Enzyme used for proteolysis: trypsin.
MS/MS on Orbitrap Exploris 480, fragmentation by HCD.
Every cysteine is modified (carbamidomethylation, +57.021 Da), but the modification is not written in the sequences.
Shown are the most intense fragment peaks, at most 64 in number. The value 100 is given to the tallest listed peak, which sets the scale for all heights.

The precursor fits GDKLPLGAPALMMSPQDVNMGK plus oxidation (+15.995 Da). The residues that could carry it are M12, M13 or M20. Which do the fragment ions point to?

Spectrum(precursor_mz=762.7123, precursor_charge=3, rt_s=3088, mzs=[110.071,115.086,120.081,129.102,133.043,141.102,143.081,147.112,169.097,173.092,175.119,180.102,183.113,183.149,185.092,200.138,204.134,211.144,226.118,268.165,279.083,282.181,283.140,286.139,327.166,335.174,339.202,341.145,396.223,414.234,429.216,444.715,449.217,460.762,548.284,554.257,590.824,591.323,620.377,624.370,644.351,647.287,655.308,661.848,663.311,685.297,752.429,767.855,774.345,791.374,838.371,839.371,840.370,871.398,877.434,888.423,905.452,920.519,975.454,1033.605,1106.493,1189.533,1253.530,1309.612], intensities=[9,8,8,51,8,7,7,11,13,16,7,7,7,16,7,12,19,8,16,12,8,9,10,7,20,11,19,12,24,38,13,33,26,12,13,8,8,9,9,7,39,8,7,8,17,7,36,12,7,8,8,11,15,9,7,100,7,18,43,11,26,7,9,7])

The modification sits at M12, so the peptide is GDKLPLGAPALM(+15.99)MSPQDVNMGK. For b12^2 at 590.824 and y10 at 1106.493, M12 gives a match and placement on M13 gives none. Ion evidence (y8^2 at 444.715, y4 at 449.217 and y9 at 975.454) fits M12, not M20.

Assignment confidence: 99%
What each peak is: 147.112: y1; 204.134: y2; 335.174: y3; 449.217: y4; 548.284: y5; 663.311: y6; 791.374: y7; 888.423: y8; 444.715: y8^2; 975.454: y9; 1106.493: y10; 1253.530: y11; 767.855: y14^2; 414.234: b4; 624.370: b6; 752.429: b8; 920.519: b10; 460.762: b10^2; 1033.605: b11; 590.824: b12^2; 129.102: y1-18; 774.345: y7-17; 871.398: y8-17; 1189.533: y11-64; 283.140: b3-18; 396.223: b4-18; 141.102: int(AP-28); 169.097: int(AP); 183.149: int(LP-28); 185.092: int(SP); 211.144: int(LP); 226.118: int(PQ); 268.165: int(PLG); 279.083: int(M(+15.99)M); 282.181: int(PAL); 339.202: int(PLGA); 341.145: int(PQD); 429.216: int(PALM(+15.99)); 554.257: int(PQDVN); 647.287: int(PALM(+15.99)MS); 685.297: int(PQDVNM); 591.323: b12^2+i